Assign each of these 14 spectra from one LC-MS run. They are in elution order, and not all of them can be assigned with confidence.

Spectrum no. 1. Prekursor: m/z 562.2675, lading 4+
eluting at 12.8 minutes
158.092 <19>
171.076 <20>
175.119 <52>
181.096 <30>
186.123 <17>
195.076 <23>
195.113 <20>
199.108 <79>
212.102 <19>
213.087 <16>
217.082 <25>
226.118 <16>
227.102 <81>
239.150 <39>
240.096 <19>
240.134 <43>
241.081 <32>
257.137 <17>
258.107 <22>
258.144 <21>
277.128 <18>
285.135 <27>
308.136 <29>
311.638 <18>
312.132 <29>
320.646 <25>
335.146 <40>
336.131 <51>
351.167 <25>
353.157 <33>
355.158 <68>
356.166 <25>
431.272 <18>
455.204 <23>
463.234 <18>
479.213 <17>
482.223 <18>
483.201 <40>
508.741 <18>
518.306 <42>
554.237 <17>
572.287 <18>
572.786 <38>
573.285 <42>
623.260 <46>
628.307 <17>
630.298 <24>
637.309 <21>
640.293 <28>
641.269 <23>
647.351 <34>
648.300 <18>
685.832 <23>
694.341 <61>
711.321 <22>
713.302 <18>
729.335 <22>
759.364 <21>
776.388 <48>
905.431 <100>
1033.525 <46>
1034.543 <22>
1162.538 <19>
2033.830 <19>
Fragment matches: 431.272 -> y3+ | 518.306 -> y4+ | 647.351 -> y5+ | 776.388 -> y6+ | 905.431 -> y7+ | 1033.525 -> y8+ | 694.341 -> y11++ | 463.234 -> y11+++ | 353.157 -> b3+ | 729.335 -> b7+ | 759.364 -> y6-NH3+ | 572.287 -> y9-H2O++ | 572.786 -> y9-NH3++ | 637.309 -> y10-NH3++ | 685.832 -> y11-NH3++ | 335.146 -> b3-H2O+ | 336.131 -> b3-NH3+ | 482.223 -> b4-H2O+ | 483.201 -> b4-NH3+ | 554.237 -> b5-NH3+ | 277.128 -> b5-H2O++ | 640.293 -> b6-H2O+ | 641.269 -> b6-NH3+ | 320.646 -> b6-H2O++ | 711.321 -> b7-H2O+ | 356.166 -> b7-H2O++ | 199.108 -> int. EP-CO | 217.082 -> int. ES | 227.102 -> int. EP | 240.096 -> int. EQ-H2O | 240.134 -> int. KE-H2O | 257.137 -> int. HF-CO | 258.107 -> int. EQ | 258.144 -> int. KE | 285.135 -> int. HF | 573.285 -> y9-NH3++ isotope
Ranked matches:
- QSHFASAEPEQKEEESQRK via the M+1 peak	very high
Modified residues: none
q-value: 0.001

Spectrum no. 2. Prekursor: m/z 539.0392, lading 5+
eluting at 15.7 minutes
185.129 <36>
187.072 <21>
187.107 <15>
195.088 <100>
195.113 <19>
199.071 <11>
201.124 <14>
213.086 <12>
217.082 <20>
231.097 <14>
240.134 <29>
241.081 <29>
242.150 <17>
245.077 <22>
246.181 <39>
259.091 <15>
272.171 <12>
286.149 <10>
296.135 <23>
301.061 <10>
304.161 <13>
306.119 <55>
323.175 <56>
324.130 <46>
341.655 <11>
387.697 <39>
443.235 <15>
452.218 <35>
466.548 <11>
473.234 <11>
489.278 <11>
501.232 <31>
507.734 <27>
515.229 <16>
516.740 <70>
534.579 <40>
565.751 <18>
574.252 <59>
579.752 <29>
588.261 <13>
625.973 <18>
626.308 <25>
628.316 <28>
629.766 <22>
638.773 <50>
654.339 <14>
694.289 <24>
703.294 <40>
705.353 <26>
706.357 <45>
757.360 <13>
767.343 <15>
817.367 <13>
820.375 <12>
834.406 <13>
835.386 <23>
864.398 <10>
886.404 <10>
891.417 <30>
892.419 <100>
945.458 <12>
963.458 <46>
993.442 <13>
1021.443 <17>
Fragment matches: 304.161 -> y2+ | 323.175 -> y5++ | 387.697 -> y6++ | 452.218 -> y7++ | 516.740 -> y8++ | 574.252 -> y9++ | 638.773 -> y10++ | 703.294 -> y11++ | 767.343 -> y12++ | 195.088 -> b2+ | 324.130 -> b3+ | 341.655 -> b5++ | 515.229 -> b8++ | 579.752 -> b9++ | 286.149 -> y2-H2O+ | 443.235 -> y3-NH3+ | 628.316 -> y5-NH3+ | 757.360 -> y6-NH3+ | 886.404 -> y7-NH3+ | 507.734 -> y8-H2O++ | 629.766 -> y10-H2O++ | 694.289 -> y11-H2O++ | 306.119 -> b3-H2O+ | 296.135 -> a3+ | 187.072 -> int. GE | 217.082 -> int. ED-CO | 231.097 -> int. EE-CO | 241.081 -> int. EE-H2O | 245.077 -> int. ED | 259.091 -> int. EE
Ranked matches:
- HGEW(ox)RPSYEKEEDEEEGQRER	moderate

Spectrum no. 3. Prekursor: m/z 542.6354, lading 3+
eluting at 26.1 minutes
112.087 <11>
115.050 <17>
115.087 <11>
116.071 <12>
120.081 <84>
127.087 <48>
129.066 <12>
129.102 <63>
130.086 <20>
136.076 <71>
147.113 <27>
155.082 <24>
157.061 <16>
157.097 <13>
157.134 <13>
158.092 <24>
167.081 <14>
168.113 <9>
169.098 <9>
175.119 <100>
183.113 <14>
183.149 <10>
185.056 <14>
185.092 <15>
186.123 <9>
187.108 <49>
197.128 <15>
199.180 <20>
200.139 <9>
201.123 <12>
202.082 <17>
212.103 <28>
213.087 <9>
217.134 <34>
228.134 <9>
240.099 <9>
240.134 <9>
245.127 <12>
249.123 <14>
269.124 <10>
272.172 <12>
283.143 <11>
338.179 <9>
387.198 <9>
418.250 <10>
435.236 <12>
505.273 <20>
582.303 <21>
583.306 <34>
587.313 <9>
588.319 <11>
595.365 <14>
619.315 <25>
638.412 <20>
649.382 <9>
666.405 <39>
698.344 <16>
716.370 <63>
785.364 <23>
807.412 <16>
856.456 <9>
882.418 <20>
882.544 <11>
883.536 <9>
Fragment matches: 175.119 -> y1+ | 505.273 -> y5+ | 619.315 -> y6+ | 716.370 -> y7+ | 595.365 -> b5+ | 666.405 -> b6+ | 158.092 -> y1-NH3+ | 245.127 -> y2-NH3+ | 649.382 -> b6-NH3+ | 638.412 -> a6+ | 112.087 -> R-NH3 immonium | 120.081 -> F immonium
Ranked matches:
- RPIK(carb)GAPFPNSGVSR	very low

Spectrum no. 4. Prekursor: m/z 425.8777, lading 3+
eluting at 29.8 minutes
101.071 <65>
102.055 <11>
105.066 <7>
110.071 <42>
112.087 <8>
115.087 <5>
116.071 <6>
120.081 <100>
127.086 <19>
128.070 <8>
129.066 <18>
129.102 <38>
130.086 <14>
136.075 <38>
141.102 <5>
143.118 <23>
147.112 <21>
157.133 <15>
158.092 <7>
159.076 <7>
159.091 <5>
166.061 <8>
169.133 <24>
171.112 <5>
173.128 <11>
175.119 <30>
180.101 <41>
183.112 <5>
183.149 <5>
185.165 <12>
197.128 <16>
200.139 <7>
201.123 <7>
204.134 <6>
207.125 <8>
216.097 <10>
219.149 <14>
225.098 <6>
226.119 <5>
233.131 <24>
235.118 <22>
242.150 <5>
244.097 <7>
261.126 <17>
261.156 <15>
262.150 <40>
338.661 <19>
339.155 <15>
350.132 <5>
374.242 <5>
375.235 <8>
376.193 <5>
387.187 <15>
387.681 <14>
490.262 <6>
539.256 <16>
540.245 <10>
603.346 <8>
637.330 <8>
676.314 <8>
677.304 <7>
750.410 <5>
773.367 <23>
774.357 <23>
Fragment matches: 175.119 -> y1+ | 262.150 -> y2+ | 540.245 -> y4+ | 677.304 -> y5+ | 339.155 -> y5++ | 774.357 -> y6+ | 387.681 -> y6++ | 129.066 -> b2+ | 242.150 -> b3+ | 158.092 -> y1-NH3+ | 101.071 -> a2+ | 110.071 -> H immonium | 112.087 -> R-NH3 immonium | 136.075 -> Y immonium
Ranked matches:
- GALM(ox)LPHYN(deam)SR	low
- GALM(ox)LPHYNSR via the M+1 peak	very low

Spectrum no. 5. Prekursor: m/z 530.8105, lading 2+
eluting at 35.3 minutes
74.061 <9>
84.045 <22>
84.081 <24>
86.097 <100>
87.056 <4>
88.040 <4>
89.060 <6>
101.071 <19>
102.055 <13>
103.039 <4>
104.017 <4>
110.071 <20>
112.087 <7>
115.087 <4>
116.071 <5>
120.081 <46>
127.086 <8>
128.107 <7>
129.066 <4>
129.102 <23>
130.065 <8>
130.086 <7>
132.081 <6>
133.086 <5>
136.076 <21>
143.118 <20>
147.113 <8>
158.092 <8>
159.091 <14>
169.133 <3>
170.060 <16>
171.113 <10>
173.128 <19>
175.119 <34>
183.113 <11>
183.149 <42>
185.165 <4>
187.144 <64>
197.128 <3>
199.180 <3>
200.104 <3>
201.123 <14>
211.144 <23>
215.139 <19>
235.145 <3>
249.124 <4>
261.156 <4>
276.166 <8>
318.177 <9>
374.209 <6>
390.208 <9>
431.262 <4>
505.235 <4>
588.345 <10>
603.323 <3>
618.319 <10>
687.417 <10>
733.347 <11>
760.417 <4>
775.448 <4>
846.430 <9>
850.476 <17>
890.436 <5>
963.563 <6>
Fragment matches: 175.119 -> y1+ | 588.345 -> y5+ | 850.476 -> y7+ | 963.563 -> y8+ | 211.144 -> b2+ | 374.209 -> b3+ | 158.092 -> y1-NH3+ | 183.149 -> a2+ | 74.061 -> T immonium | 84.045 -> Q-NH3 immonium | 86.097 -> L/I immonium | 101.071 -> Q immonium | 112.087 -> R-NH3 immonium | 136.076 -> Y immonium
Ranked matches:
- PLYVTLAQR	very high
Modified residues: none
Precursor mass error: -1.2 ppm
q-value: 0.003

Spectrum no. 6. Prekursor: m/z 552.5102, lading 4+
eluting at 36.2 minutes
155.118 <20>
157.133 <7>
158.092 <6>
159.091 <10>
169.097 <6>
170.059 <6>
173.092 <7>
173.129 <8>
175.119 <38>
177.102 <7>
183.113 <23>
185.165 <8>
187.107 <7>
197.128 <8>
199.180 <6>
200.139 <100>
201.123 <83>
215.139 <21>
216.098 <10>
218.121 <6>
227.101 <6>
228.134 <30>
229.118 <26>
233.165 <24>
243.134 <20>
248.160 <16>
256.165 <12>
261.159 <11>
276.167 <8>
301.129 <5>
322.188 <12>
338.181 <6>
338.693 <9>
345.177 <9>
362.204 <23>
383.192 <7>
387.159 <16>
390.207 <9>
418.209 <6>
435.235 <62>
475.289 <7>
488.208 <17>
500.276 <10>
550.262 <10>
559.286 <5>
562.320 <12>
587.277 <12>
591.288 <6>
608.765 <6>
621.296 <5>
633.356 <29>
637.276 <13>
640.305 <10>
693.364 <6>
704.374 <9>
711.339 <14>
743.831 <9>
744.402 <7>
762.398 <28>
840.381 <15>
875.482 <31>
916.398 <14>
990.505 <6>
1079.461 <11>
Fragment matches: 175.119 -> y1+ | 338.181 -> y2+ | 435.235 -> y3+ | 218.121 -> y3++ | 550.262 -> y4+ | 621.296 -> y5+ | 990.505 -> y9+ | 387.159 -> b3+ | 488.208 -> b4+ | 587.277 -> b5+ | 916.398 -> b8+ | 1079.461 -> b9+ | 608.765 -> b10++ | 637.276 -> b11++ | 743.831 -> b13++ | 158.092 -> y1-NH3+ | 418.209 -> y3-NH3+ | 559.286 -> a5+ | 383.192 -> int. VADP
Ranked matches:
- RDDTVVDDYHGVNVADPYR via the M+1 peak	very high
Modified residues: none
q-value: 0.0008

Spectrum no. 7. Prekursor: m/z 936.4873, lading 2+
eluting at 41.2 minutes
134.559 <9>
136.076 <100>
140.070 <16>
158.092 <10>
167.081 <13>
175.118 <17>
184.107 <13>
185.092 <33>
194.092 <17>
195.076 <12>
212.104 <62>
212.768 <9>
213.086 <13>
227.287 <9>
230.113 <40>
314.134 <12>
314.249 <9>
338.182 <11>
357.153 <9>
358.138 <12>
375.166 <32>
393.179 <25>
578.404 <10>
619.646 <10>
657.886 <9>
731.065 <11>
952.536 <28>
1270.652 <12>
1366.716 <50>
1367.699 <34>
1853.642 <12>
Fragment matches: 175.118 -> y1+ | 338.182 -> y2+ | 952.536 -> y8+ | 1366.716 -> y12+ | 230.113 -> b2+ | 393.179 -> b3+ | 158.092 -> y1-NH3+ | 212.104 -> b2-H2O+ | 213.086 -> b2-NH3+ | 375.166 -> b3-H2O+ | 167.081 -> int. PS-H2O | 185.092 -> int. PS | 314.134 -> int. PSE | 136.076 -> Y immonium
Ranked matches:
- QTYLPSETPAPLVHYR	high
Modified residues: none
Precursor mass error: +1.2 ppm
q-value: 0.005

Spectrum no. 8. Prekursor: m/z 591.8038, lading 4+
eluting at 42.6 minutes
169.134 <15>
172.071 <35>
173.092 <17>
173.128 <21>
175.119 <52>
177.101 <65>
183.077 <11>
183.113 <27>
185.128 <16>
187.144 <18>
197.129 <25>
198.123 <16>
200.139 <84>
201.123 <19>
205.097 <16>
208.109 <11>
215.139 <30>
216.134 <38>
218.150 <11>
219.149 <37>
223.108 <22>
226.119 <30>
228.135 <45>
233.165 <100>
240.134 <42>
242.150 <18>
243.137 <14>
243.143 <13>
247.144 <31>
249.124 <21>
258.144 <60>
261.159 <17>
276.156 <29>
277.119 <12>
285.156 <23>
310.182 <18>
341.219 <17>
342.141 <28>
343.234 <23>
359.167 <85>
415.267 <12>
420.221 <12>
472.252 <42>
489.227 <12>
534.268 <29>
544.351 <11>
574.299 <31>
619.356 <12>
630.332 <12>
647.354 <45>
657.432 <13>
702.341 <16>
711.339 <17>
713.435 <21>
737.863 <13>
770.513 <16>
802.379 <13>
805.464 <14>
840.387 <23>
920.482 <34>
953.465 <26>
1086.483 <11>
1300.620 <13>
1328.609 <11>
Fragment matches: 276.156 -> y2+ | 702.341 -> y11++ | 737.863 -> y12++ | 802.379 -> y13++ | 205.097 -> b2+ | 420.221 -> b4+ | 534.268 -> b5+ | 647.354 -> b6+ | 258.144 -> y2-H2O+ | 920.482 -> y7-H2O+ | 630.332 -> b6-NH3+ | 472.252 -> b9-NH3++ | 177.101 -> a2+ | 619.356 -> a6+ | 341.219 -> int. NIL
Ranked matches:
- GFSKNILEASYNTRYETIEK via the M+1 peak	high
Modified residues: none
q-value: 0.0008

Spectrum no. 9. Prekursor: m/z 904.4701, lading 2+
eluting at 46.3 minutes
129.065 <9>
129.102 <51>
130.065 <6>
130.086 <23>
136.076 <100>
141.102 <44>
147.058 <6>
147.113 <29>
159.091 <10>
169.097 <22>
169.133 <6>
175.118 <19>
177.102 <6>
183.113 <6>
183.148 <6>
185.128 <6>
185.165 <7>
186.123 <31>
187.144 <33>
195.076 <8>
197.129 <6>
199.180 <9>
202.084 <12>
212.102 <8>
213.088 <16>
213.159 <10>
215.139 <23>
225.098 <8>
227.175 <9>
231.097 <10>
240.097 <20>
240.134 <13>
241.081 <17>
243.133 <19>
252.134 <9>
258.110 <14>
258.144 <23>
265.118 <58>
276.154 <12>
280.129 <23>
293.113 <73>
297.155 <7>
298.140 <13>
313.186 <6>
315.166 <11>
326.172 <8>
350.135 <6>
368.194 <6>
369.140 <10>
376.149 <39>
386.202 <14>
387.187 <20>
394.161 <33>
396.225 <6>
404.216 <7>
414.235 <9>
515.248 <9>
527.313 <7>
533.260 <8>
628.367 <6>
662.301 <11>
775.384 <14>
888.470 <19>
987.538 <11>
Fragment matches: 147.113 -> y1+ | 276.154 -> y2+ | 404.216 -> y3+ | 533.260 -> y4+ | 662.301 -> y5+ | 775.384 -> y6+ | 888.470 -> y7+ | 987.538 -> y8+ | 293.113 -> b2+ | 394.161 -> b3+ | 129.102 -> y1-H2O+ | 130.086 -> y1-NH3+ | 258.144 -> y2-H2O+ | 386.202 -> y3-H2O+ | 387.187 -> y3-NH3+ | 515.248 -> y4-H2O+ | 376.149 -> b3-H2O+ | 265.118 -> a2+ | 185.165 -> int. VL-CO | 187.144 -> int. TI-CO | 197.129 -> int. TI-H2O | 199.180 -> int. LL-CO | 213.088 -> int. ET-H2O | 213.159 -> int. VL | 215.139 -> int. TI | 227.175 -> int. LL | 231.097 -> int. ET | 240.097 -> int. EQ-H2O | 243.133 -> int. IE | 258.110 -> int. EQ | 297.155 -> int. EK(cam)-H2O | 315.166 -> int. EK(cam) | 396.225 -> int. EK(cam)V-H2O | 414.235 -> int. EK(cam)V | 136.076 -> Y immonium
Ranked matches:
- YETIEK(cam)VLLEEQEK	moderate
- YETIE(cam)KVLLEEQEK	very low

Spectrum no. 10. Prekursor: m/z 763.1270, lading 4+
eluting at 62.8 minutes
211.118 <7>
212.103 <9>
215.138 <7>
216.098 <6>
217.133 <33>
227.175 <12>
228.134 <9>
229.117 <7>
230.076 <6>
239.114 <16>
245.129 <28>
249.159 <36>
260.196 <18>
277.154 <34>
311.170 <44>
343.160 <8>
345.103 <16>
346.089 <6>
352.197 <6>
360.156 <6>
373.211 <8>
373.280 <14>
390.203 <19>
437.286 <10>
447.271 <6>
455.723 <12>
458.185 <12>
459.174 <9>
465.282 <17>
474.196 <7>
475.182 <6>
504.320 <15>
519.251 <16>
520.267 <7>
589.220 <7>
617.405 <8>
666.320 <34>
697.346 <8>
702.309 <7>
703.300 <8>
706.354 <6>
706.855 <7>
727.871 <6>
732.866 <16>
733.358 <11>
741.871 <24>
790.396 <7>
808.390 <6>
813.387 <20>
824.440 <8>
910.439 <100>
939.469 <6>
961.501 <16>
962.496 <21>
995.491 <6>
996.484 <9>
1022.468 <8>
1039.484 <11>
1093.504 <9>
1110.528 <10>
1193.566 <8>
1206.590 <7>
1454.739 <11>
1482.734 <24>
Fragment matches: 519.251 -> y5+ | 666.320 -> y6+ | 813.387 -> y7+ | 910.439 -> y8+ | 455.723 -> y8++ | 1039.484 -> y9+ | 277.154 -> b2+ | 249.159 -> a2+ | 216.098 -> int. GSA | 311.170 -> int. PVN
Ranked matches:
- LYIAAFH(cam)MPPSSGSAPVNLEPFFESAGR	very low
- LYIAAFHM(cam)PPSSGSAPVNLEPFFESAGR	very low

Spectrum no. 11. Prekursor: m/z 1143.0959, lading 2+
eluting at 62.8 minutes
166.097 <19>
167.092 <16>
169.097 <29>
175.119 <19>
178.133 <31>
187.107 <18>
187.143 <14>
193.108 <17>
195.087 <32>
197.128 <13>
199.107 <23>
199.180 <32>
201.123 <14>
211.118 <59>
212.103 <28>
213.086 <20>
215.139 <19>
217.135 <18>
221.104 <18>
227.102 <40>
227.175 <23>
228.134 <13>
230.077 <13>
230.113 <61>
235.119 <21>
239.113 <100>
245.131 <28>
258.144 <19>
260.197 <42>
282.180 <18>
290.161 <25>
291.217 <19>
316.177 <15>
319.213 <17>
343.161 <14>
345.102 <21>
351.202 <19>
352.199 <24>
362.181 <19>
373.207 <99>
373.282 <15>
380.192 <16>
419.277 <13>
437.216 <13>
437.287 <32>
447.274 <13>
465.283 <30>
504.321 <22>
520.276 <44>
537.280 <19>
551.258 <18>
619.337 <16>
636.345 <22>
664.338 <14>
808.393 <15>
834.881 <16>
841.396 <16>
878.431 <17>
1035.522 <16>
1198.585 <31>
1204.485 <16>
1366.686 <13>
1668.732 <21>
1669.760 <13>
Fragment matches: 373.207 -> y3+ | 520.276 -> y4+ | 619.337 -> y5+ | 239.113 -> b2+ | 352.199 -> b3+ | 537.280 -> b5+ | 636.345 -> b6+ | 808.393 -> b8+ | 1035.522 -> b10+ | 1198.585 -> b11+ | 1366.686 -> b13+ | 258.144 -> y2-H2O+ | 221.104 -> b2-H2O+ | 211.118 -> a2+ | 282.180 -> int. PAI | 343.161 -> int. DLN
Ranked matches:
- HTLANVGDLNYPAISVVFPEK via the M+1 peak	high
Modified residues: none
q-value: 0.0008

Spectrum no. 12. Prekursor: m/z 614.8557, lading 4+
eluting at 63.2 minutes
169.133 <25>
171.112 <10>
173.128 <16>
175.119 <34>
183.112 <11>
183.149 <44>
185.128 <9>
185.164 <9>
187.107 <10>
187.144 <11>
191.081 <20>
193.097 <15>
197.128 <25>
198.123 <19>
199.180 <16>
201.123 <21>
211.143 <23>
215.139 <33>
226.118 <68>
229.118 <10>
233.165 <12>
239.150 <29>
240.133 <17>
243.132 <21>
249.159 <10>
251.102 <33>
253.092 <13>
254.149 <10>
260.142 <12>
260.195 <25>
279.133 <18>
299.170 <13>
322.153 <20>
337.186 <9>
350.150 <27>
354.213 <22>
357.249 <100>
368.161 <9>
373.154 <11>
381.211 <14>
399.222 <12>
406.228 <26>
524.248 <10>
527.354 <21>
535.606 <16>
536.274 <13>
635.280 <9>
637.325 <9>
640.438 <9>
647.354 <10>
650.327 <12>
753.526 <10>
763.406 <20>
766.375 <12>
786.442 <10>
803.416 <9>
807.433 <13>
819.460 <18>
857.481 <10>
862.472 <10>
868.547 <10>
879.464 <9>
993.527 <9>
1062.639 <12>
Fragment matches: 260.195 -> y2+ | 357.249 -> y3+ | 527.354 -> y5+ | 640.438 -> y6+ | 753.526 -> y7+ | 868.547 -> y8+ | 1062.639 -> y10+ | 786.442 -> y21+++ | 197.128 -> b2+ | 169.133 -> a2+ | 354.213 -> int. PQK | 399.222 -> int. DLIG
Ranked matches:
- VPQKPTC(cam)LLE(me)LTGHDLIGLPLK	very low
- VPQK(me)PTC(cam)LLELTGHDLIGLPLK	very low

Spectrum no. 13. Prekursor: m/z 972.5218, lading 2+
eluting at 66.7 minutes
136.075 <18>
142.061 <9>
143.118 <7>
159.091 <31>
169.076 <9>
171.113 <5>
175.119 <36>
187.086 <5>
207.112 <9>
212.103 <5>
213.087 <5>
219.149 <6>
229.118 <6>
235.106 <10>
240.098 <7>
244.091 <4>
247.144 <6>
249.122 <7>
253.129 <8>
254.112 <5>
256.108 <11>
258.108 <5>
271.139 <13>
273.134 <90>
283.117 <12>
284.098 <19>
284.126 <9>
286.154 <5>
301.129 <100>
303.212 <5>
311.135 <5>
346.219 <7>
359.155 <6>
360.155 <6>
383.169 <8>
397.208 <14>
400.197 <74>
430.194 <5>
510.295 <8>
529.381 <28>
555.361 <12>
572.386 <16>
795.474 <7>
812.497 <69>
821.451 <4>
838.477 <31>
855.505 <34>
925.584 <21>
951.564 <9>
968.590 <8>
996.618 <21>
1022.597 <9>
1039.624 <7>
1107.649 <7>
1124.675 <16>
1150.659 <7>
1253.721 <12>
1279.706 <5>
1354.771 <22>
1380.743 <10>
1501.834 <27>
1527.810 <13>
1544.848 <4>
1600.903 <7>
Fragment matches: nothing assigned
Ranked matches: no peptide assigned

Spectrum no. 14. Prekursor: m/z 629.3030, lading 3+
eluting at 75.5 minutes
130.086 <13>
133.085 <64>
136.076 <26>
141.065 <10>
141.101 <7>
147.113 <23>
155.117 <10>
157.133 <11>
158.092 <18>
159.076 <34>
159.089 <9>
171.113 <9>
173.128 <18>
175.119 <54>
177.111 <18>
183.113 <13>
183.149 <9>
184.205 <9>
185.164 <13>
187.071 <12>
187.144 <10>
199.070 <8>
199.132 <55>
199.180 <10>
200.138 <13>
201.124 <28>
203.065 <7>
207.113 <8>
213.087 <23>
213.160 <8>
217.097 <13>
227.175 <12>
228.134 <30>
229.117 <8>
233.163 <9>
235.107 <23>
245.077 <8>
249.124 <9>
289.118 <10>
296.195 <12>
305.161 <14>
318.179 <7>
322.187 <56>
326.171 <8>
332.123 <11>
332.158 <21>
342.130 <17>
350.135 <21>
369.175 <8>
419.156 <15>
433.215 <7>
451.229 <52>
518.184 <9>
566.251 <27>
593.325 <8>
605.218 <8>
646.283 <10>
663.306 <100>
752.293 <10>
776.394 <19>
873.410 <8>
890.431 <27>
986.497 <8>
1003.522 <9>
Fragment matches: 175.119 -> y1+ | 322.187 -> y2+ | 451.229 -> y3+ | 566.251 -> y4+ | 663.306 -> y5+ | 332.158 -> y5++ | 776.394 -> y6+ | 890.431 -> y7+ | 1003.522 -> y8+ | 187.071 -> b2+ | 158.092 -> y1-NH3+ | 305.161 -> y2-NH3+ | 433.215 -> y3-H2O+ | 646.283 -> y5-NH3+ | 873.410 -> y7-NH3+ | 986.497 -> y8-NH3+ | 593.325 -> y10-H2O++ | 518.184 -> b5-H2O+ | 752.293 -> b7-H2O+ | 159.076 -> a2+ | 173.128 -> int. SL-CO | 183.113 -> int. SL-H2O | 199.180 -> int. LL-CO | 200.138 -> int. LN-CO | 201.124 -> int. SL | 203.065 -> int. SD | 207.113 -> int. FS-CO | 213.087 -> int. PD | 217.097 -> int. FS-H2O | 227.175 -> int. LL | 228.134 -> int. LN | 235.107 -> int. FS | 245.077 -> int. DE | 326.171 -> int. LPD | 332.123 -> int. FSD-H2O | 342.130 -> int. PDE | 350.135 -> int. FSD
Ranked matches:
- N(deam)AFSDFSLLNLPDEFR	very high
Modified residues: deamidation on N1
Precursor mass error: -1.2 ppm
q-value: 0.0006

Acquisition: Proteolysis was carried out with trypsin. Fragmentation by HCD.